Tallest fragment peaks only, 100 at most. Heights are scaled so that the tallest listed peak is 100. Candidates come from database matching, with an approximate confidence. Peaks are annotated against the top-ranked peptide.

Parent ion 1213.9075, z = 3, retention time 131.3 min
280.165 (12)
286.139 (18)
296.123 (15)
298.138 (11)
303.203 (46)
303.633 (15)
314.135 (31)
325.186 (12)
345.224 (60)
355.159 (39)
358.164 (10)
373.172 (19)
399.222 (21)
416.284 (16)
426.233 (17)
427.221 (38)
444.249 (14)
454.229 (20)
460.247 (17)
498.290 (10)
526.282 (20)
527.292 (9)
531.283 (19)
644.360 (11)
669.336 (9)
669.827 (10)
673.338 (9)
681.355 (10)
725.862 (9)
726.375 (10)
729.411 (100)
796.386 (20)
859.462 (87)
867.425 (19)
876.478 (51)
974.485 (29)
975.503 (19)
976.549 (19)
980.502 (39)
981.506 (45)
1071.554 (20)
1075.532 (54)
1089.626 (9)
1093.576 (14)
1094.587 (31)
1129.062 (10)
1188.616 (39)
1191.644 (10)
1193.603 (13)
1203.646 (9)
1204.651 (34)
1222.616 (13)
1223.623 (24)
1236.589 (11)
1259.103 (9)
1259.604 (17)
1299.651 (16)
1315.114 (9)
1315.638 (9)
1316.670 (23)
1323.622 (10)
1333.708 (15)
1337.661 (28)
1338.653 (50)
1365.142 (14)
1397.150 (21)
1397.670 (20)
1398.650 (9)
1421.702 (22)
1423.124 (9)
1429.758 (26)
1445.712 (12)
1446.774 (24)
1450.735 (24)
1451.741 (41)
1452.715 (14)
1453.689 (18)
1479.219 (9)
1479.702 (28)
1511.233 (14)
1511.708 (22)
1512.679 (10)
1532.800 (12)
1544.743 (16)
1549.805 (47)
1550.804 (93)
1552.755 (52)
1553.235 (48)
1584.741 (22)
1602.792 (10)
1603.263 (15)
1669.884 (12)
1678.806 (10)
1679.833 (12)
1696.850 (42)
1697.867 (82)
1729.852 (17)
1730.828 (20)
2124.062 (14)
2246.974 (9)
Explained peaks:
345.224,y3 +VAR
460.247,y4 +D
531.283,y5 +A
644.360,y6 +I
859.462,y8 +SQ
974.485,y9 +D
1075.532,y10 +T
1188.616,y11 +L
1316.670,y12 +Q
1429.758,y13 +L
1071.554,y19++
1129.062,y20++ +D
1193.603,y21++ +E
1259.103,y22++ +M
1323.622,y23++ +E
1397.150,y24++ +M(+15.99)
1453.689,y25++ +I
1511.233,y26++ +D
1584.741,y27++ +F
286.139,b3 +GVE
373.172,b4 +S
1299.651,y12-NH3
2124.062,y19-H2O
1315.114,y23-NH3++
1365.142,y24-CH4SO++
355.159,b4-H2O
454.229,b5-H2O
399.222,internal IADV
1259.604,y22++ M+1
Top hit: GVESVFDIM(+15.99)EMEDEERNALLQLTDSQIADVAR, 0.95
Calculated mass: 3638.7080 Da | From protein: U5 small nuclear ribonucleoprotein 200 kDa helicase (SNRNP200, O75643) | Residues: 1978-2009

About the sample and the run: The study covers Caenorhabditis elegans and Homo sapiens. Protease: trypsin. Which instrument and fragmentation? Q Exactive HF and HCD.